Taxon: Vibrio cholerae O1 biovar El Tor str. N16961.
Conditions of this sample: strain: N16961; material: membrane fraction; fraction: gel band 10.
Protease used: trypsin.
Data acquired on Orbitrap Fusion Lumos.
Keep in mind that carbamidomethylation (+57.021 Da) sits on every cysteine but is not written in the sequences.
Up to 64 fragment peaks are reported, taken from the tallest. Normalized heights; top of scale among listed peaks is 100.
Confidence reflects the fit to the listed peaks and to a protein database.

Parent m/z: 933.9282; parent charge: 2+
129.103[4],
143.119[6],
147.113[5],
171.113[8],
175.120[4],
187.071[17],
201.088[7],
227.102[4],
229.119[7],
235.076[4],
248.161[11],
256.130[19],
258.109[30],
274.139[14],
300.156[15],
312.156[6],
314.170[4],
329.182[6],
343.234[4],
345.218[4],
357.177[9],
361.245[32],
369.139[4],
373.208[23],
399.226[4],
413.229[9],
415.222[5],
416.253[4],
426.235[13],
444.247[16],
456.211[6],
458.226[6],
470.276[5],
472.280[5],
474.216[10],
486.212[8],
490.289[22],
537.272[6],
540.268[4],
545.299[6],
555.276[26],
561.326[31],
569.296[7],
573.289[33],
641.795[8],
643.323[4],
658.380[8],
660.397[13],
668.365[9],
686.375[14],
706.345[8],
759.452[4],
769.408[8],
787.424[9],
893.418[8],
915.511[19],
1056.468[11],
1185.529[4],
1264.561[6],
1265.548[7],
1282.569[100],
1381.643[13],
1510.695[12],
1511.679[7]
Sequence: GEAVEVPEYSYTEHTR
Conf.: confident, 99%
Not ruled out: none in contention
Chemical formula: C81H119N21O30
Monoisotopic mass: 1865.8432 Da
Intensity explained: 38%
Bonds covered: 11 of 15
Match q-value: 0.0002
From protein: Uridine kinase (udk, Q9KT67)
Species: Vibrio cholerae
Annotated peaks:
* 1282.569 = y10
* 258.109 = b3
* 187.071 = b2
* 300.156 = internal-EAV
* 1381.643 = y11
* 1510.695 = y12
* 1056.468 = y8
* 357.177 = b4
* 413.229 = y3
* 486.212 = b5
* 893.418 = y7
* 641.795 = y10^2
* 1265.548 = y10-17
* 329.182 = a4
* 1264.561 = y10-18
* 458.226 = a5
* 399.226 = internal-AVEV
* 1185.529 = y9
* 175.120 = y1
* 643.323 = y5